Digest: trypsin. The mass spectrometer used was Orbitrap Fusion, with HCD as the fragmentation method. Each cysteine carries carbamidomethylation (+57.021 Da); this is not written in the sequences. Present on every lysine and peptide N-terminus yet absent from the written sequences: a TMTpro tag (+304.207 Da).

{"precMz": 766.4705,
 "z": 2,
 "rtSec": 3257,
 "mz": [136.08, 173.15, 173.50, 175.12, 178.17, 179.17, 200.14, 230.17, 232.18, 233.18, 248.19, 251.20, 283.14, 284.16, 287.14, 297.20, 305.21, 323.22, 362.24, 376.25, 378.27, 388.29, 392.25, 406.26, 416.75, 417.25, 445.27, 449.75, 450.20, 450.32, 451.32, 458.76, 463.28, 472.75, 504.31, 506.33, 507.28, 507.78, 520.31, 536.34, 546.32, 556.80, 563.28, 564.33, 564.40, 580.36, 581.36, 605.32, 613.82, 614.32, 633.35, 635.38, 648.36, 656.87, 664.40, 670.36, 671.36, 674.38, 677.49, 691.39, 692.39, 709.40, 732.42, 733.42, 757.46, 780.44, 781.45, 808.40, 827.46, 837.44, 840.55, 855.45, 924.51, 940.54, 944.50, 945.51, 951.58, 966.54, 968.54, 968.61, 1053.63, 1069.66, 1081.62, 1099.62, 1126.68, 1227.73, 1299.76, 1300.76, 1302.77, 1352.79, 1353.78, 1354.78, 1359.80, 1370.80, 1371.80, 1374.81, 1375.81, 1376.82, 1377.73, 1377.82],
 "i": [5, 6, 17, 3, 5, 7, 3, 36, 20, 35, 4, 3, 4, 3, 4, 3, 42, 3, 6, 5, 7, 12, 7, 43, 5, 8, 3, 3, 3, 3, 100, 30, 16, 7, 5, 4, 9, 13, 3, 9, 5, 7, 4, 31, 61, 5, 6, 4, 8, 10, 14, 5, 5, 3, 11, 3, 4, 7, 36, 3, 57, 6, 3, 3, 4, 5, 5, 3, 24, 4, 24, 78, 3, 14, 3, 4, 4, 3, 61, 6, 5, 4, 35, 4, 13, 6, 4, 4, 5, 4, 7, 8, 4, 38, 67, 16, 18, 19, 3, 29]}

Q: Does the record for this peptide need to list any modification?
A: Modifications to report: none.

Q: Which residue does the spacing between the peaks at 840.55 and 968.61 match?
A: The gap equals 128.06 and corresponds to glutamine (Q), which has a residue mass of 128.06.

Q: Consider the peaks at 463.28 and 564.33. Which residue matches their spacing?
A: The spacing comes out at 101.05. That corresponds to threonine (T), residue mass 101.05.

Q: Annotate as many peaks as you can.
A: 451.32 (y1 +K), 564.40 (y2 +L), 677.49 (y3 +L), 840.55 (y4 +Y), 968.61 (y5 +Q), 1069.66 (y6 +T), 1126.68 (y7 +G), 406.26 (b1 +T), 463.28 (b2 +G), 564.33 (b3 +T), 692.39 (b4 +Q), 855.45 (b5 +Y), 968.54 (b6 +L), 1081.62 (b7 +L), 951.58 (y5-NH3), 445.27 (b2-H2O), 546.32 (b3-H2O), 674.38 (b4-H2O), 837.44 (b5-H2O), 378.27 (a1), 536.34 (a3), 664.40 (a4), 827.46 (a5), 940.54 (a6), 1053.63 (a7), 757.46 (p-H2O^2+), 287.14 (int GTQ), 450.20 (int GTQY), 136.08 (Imm-Y), 305.21 (cleaved tag)

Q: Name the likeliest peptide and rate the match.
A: TGTQYLLK
Probability correct: 0.99

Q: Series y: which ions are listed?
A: y1, y2, y3, y4, y5, y6 and y7.

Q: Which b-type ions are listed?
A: b1, b2, b3, b4, b5, b6 and b7.

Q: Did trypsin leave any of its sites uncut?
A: None present.

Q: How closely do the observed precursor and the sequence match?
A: The calculated m/z comes out at 766.4706, for an error of -0.1 ppm.